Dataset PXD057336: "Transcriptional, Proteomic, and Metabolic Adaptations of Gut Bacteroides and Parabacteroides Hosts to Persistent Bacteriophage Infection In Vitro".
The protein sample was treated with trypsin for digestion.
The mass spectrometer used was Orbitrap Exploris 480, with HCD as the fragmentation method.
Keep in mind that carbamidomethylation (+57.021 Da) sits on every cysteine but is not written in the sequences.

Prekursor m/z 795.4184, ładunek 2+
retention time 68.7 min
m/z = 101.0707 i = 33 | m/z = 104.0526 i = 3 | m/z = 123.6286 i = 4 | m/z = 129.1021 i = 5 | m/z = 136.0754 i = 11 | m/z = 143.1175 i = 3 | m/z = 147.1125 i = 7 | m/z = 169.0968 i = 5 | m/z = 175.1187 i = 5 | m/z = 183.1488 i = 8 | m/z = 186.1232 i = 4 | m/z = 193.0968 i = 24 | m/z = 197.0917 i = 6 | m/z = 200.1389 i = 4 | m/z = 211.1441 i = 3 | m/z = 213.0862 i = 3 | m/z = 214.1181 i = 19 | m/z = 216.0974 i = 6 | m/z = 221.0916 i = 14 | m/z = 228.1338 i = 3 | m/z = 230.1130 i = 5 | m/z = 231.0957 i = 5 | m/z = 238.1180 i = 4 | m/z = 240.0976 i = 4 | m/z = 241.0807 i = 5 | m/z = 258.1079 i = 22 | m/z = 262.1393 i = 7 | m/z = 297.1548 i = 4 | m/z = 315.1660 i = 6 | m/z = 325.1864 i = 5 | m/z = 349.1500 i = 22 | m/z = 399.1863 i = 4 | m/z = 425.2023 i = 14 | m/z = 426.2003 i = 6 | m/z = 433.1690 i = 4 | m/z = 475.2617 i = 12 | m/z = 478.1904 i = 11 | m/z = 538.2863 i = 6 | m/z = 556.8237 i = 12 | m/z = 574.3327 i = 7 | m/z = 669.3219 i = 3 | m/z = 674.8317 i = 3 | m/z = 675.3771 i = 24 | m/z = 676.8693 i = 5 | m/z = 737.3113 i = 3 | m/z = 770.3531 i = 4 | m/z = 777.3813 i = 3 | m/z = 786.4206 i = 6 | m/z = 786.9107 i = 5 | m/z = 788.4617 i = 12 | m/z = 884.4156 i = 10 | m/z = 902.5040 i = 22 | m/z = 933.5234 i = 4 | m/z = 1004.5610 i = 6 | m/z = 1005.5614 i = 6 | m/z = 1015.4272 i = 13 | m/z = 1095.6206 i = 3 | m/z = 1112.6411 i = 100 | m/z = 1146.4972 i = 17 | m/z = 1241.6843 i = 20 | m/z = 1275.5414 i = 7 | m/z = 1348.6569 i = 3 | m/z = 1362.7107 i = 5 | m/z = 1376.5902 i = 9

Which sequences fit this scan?
#1 GYQEPINLTVSNVR | 99%

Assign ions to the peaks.
101.0707 → imm. Q
136.0754 → imm. Y
175.1187 → y1
183.1488 → int. PI-CO
193.0968 → a2
200.1389 → int. IN-CO
211.1441 → int. PI
221.0916 → b2
228.1338 → int. IN
230.1130 → int. QE-CO
240.0976 → int. QE-H2O
258.1079 → int. QE
325.1864 → int. PIN
349.1500 → b3
475.2617 → y4
478.1904 → b4
556.8237 → y10²⁺
574.3327 → y5
675.3771 → y6
786.9107 → parent-NH3²⁺
788.4617 → y7
902.5040 → y8
1095.6206 → y10-NH3
1112.6411 → y10
1241.6843 → y11
Looks chimeric with: VNTEMMNTMIYDK/2 at m/z 795.35, with y1 147.1125, b2 214.1181, y2 262.1393, b3 315.1660, y3 425.2023, y4 538.2863, y5 669.3219, y7 884.4156, y9 1146.4972, y10 1275.5414, y11 1376.5902